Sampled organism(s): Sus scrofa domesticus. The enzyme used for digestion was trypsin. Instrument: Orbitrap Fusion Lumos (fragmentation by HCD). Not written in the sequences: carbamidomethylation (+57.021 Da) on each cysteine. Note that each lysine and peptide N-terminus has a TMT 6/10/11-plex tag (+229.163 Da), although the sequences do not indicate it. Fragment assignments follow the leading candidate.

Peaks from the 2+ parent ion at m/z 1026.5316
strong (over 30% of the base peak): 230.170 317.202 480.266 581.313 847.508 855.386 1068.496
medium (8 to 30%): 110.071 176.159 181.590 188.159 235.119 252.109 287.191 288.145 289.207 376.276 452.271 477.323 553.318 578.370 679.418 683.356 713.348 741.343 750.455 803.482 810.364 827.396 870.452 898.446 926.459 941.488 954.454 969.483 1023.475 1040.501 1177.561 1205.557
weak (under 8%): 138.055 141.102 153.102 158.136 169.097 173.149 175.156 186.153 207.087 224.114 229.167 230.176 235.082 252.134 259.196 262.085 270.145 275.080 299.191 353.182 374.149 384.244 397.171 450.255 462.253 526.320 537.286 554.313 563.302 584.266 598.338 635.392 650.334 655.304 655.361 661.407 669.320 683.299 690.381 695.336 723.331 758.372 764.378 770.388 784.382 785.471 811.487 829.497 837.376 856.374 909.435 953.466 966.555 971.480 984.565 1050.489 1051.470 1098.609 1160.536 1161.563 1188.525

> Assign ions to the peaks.
immonium H 110.071; internal-PA-CO 141.102; internal-PA 169.097; internal-NH-CO 224.114; cleaved tag 230.170; internal-HP 235.119; internal-NH 252.109; internal-PAT-H2O 252.134; internal-TC 262.085; internal-PAT 270.145; internal-CN 275.080; a1 289.207; b1 317.202; internal-CNV 374.149; y1 376.276; a2 452.271; b2-H2O 462.253; y2 477.323; b2 480.266; a3 553.318; b3-H2O 563.302; y3 578.370; b3 581.313; y4-H2O 661.407; y4 679.418; a4 713.348; b4-H2O 723.331; b4 741.343; y5 750.455; a5 827.396; y6-H2O 829.497; b5-H2O 837.376; y6 847.508; b5 855.386; a6 926.459; b6 954.454; y7-H2O 966.555; y7 984.565; a7 1040.501; b7-H2O 1050.489; b7-NH3 1051.470; b7 1068.496; y8 1098.609; a8 1177.561; b8-NH3 1188.525; b8 1205.557

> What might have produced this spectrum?
SYTCNVNHPATTTK
ID confidence: secure